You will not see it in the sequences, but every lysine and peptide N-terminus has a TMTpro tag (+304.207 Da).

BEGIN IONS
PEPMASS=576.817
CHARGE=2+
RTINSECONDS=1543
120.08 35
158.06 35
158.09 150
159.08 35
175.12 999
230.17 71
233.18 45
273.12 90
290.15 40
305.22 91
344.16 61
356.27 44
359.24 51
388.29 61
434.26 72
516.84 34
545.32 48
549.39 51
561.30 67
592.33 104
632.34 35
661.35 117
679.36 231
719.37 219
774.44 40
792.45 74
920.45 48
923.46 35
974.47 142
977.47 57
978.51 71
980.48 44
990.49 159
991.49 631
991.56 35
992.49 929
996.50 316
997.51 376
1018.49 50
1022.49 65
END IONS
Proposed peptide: ESASLADR (confident, 99%)
Modifications: only the fixed ones | Monoisotopic mass: 1151.6107 Da | Intensity explained: 43% | Cleavages seen: 7 of 7 | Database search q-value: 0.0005 | Organism: Mus musculus | Order taken from the database: none
Peak assignments: y1 (175.12) | y2 (290.15) | y5 (561.30) | y6 (632.34) | y7 (719.37) | b1 (434.26) | b3 (592.33) | b4 (679.36) | b5 (792.45) | b7 (978.51) | y1-17 (158.09) | y2-17 (273.12) | y3-17 (344.16) | b4-18 (661.35) | b5-18 (774.44) | internal-SA (159.08) | tag ion (305.22)

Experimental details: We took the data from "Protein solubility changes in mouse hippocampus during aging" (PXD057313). Taxonomy: Mus musculus. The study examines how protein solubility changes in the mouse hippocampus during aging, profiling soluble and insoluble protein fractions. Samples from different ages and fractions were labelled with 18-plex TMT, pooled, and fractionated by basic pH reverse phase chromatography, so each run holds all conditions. Digestion enzyme: trypsin. Spectra were recorded on Orbitrap Exploris 480 using HCD fragmentation.